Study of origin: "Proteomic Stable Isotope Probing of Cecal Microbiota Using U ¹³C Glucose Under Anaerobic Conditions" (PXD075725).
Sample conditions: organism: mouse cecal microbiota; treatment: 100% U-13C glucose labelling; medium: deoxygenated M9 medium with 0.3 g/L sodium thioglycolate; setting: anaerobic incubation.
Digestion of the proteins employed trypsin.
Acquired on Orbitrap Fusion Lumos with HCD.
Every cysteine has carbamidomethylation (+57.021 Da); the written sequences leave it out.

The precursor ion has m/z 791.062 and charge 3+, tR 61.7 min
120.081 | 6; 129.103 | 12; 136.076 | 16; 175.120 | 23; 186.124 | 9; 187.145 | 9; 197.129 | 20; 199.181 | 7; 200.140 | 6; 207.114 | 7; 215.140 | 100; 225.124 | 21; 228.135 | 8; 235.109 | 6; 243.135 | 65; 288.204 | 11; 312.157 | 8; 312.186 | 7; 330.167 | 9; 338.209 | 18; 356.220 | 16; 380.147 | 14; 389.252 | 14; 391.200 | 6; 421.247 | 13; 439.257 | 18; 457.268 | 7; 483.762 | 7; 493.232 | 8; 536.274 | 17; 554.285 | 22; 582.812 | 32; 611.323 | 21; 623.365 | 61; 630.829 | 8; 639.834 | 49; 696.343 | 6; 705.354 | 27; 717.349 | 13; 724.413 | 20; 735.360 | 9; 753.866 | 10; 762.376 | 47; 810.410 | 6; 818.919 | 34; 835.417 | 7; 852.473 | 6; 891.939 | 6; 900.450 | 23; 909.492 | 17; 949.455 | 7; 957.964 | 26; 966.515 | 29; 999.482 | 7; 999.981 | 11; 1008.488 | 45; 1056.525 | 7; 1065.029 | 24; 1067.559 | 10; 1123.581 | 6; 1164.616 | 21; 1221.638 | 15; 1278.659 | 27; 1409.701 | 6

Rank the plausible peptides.
ELLTDYLNMGGPTGGQTPHTLR (prob. 0.99)

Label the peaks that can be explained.
136.076 imm Y; 175.120 y1; 186.124 y3-H2O^2; 200.140 int LN-CO; 215.140 a2; 225.124 b2-H2O; 228.135 int LN; 243.135 b2; 288.204 y2; 312.157 int LTD-H2O; 312.186 y5^2; 330.167 int LTD; 338.209 b3-H2O; 356.220 b3; 380.147 int TDY; 389.252 y3; 391.200 int YLN; 439.257 b4-H2O; 457.268 b4; 483.762 y9^2; 493.232 int LTDY; 554.285 b5-H2O; 582.812 y11^2; 611.323 y12^2; 623.365 y5; 630.829 y13-H2O^2; 639.834 y13^2; 696.343 y14-H2O^2; 705.354 y14^2; 717.349 b6-H2O; 724.413 y6; 735.360 b6; 753.866 y15-NH3^2; 762.376 y15^2; 810.410 y16-NH3^2; 818.919 y16^2; 852.473 y7; 891.939 y17-NH3^2; 900.450 y17^2; 909.492 y8; 949.455 y18-NH3^2; 957.964 y18^2; 966.515 y9; 999.482 y19-H2O^2; 999.981 y19-NH3^2; 1008.488 y19^2; 1056.525 y20-NH3^2; 1065.029 y20^2; 1067.559 y10; 1164.616 y11; 1221.638 y12; 1278.659 y13; 1409.701 y14

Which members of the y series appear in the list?
y1, y2, y3, y5, y6, y7, y8, y9, y10, y11, y12, y13, y14, y15, y16, y17, y18, y19 and y20.